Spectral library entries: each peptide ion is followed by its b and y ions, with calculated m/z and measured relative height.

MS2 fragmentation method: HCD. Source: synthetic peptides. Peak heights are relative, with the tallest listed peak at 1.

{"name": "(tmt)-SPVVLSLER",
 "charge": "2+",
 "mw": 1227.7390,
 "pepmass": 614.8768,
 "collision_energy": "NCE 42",
 "Mz": [175.119,317.202,612.392,513.323,912.551,725.476,812.508,304.162,716.430,504.278,617.362,417.246,815.499,414.255],
 "RelativeIntensity": [1.000,0.600,0.340,0.310,0.240,0.110,0.100,0.070,0.070,0.060,0.060,0.040,0.030,0.020],
 "ion": ["y1+","b1+","b4+","b3+","y8+","b5+","b6+","y2+","y6+","y4+","y5+","y3+","y7+","b2+"]}

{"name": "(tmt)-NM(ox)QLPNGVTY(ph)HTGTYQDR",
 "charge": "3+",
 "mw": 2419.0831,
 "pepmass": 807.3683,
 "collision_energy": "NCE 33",
 "Mz": [732.391,175.119,739.337,840.385,619.307,661.264,841.384,844.857,489.225,977.444,1321.521,610.740,581.268,1000.508,1099.577,682.315,1220.473,491.249,710.798,943.487,290.146,418.204,1200.624,344.213],
 "RelativeIntensity": [1.000,0.770,0.700,0.700,0.400,0.400,0.370,0.370,0.280,0.280,0.250,0.200,0.150,0.150,0.130,0.110,0.110,0.100,0.090,0.090,0.080,0.080,0.080,0.060],
 "ion": ["b4+","y1+","y6+","y7+","b3+","y10++","b12++","y14++","y8++","y8+","y10+","y9++","y4+","b7+","b8+","y5+","y9+","b2+","y11++","b6+","y2+","y3+","b9+","b1+"]}

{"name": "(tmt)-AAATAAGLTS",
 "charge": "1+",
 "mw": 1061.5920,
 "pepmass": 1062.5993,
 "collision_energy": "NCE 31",
 "Mz": [615.366,544.329,743.425,443.282,686.403,372.244,856.509,301.207,957.557,207.098,448.240,620.325],
 "RelativeIntensity": [1.000,0.940,0.810,0.800,0.790,0.620,0.500,0.410,0.230,0.030,0.010,0.010],
 "ion": ["b5+","b4+","b7+","b3+","b6+","b2+","b8+","b1+","b9+","y2+","y5+","y7+"]}